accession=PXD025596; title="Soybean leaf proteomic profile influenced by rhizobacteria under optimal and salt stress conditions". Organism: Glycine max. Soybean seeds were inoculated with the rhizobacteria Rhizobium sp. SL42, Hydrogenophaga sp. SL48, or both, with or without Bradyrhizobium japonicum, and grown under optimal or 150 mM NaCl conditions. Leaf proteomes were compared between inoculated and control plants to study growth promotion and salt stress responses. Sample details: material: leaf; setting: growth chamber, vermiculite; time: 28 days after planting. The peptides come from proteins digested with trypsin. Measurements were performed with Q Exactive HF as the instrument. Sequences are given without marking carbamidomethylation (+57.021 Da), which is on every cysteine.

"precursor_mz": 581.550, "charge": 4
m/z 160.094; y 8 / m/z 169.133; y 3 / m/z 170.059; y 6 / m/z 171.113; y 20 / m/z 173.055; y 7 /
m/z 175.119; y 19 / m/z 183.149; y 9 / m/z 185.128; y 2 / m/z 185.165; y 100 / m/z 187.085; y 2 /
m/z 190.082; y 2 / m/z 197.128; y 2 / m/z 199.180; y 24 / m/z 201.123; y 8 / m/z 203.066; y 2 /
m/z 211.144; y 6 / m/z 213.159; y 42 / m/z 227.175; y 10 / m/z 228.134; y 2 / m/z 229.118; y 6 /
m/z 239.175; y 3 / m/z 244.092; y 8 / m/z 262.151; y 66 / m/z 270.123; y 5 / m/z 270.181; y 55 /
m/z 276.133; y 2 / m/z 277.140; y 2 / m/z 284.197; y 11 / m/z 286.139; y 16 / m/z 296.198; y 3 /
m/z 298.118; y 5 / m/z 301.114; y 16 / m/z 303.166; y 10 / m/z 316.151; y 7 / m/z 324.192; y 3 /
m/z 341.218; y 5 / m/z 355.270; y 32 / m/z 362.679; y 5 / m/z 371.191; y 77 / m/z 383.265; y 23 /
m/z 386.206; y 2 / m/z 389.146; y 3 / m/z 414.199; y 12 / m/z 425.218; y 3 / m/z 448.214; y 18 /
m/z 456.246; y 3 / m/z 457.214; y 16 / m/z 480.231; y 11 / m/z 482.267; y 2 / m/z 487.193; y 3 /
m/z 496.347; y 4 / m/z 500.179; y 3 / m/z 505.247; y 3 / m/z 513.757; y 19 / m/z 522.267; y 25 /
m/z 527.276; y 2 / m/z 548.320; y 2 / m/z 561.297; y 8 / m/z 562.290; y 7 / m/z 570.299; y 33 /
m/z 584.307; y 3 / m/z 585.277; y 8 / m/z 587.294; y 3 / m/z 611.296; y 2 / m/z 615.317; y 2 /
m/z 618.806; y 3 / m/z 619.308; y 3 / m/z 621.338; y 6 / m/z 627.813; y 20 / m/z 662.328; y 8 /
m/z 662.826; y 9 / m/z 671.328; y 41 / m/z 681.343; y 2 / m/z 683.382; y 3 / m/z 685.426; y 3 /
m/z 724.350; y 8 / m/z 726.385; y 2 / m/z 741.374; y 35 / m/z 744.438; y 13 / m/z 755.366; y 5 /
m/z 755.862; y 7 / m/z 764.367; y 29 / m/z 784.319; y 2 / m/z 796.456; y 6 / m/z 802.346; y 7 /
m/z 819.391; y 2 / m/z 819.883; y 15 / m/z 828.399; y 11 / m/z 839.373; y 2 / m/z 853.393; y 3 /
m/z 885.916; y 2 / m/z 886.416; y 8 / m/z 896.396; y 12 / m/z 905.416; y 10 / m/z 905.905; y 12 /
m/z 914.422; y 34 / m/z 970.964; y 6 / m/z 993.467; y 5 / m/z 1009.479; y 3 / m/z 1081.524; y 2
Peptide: IVGIIGDQWSDLLGDHRGESR, probability 99%
Precursor neutral mass: 2322.171 Da
Assigned peaks: 175.119: y1; 262.151: y2; 448.214: y4; 741.374: y6; 371.191: y6 2+; 286.139: y7 3+; 457.214: y8 2+; 513.757: y9 2+; 570.299: y10 2+; 627.813: y11 2+; 671.328: y12 2+; 764.367: y13 2+; 828.399: y14 2+; 885.916: y15 2+; 914.422: y16 2+; 970.964: y17 2+; 213.159: b2; 270.181: b3; 383.265: b4; 496.347: b5; 796.456: b8; 587.294: y5-NH3; 724.350: y6-NH3; 362.679: y6-NH3 2+; 839.373: y7-NH3; 896.396: y8-NH3; 1009.479: y9-NH3; 505.247: y9-NH3 2+; 561.297: y10-H2O 2+; 618.806: y11-H2O 2+; 662.328: y12-H2O 2+; 755.366: y13-H2O 2+; 755.862: y13-NH3 2+; 819.391: y14-H2O 2+; 819.883: y14-NH3 2+; 905.416: y16-H2O 2+; 905.905: y16-NH3 2+; 185.165: a2; 355.270: a4; 171.113: internal-GI; 173.055: internal-GD; 199.180: internal-II-CO; 201.123: internal-DL-CO; 203.066: internal-SD; 227.175: internal-II; 229.118: internal-DL; 244.092: internal-DQ; 284.197: internal-GII; 301.114: internal-GDQ; 316.151: internal-SDL; 341.218: internal-GIIG; 389.146: internal-WSD; 414.199: internal-IGDQ; 480.231: internal-HRGE; 487.193: internal-GDQW; 619.308: y11-H2O 2+ iso1; 662.826: y12-H2O 2+ iso1